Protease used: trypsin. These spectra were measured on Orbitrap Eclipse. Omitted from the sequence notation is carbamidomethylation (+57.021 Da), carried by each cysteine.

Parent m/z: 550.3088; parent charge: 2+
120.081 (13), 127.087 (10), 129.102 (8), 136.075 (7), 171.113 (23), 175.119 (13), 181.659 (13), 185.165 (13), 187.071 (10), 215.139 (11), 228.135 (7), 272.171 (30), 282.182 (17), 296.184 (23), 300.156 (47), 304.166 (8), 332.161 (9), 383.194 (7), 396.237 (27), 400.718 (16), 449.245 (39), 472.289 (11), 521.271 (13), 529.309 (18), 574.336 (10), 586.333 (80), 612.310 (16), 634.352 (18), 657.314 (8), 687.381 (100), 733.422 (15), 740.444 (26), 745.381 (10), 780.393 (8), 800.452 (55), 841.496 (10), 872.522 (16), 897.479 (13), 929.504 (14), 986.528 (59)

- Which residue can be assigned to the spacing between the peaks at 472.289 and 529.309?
  The residue mass of glycine (G) is 57.021, which matches the gap of 57.020.

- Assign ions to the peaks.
  175.119 [y1], 472.289 [y4], 529.309 [y5], 586.333 [y6], 687.381 [y7], 929.504 [y9], 986.528 [y10], 171.113 [b2], 300.156 [b3], 187.071 [internal-GE], 215.139 [internal-LT]

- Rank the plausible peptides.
  IGELTGGPVTR
Probability correct: 99%
Not ruled out: -

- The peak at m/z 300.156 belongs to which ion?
  For m/z 300.156, the assignment is b3: the first 3 residues (IGE), charge 1+.

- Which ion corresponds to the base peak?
  That's y7 at m/z 687.381, in other words the last 7 residues (TGGPVTR), charge 1+.

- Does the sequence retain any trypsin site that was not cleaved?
  No missed sites.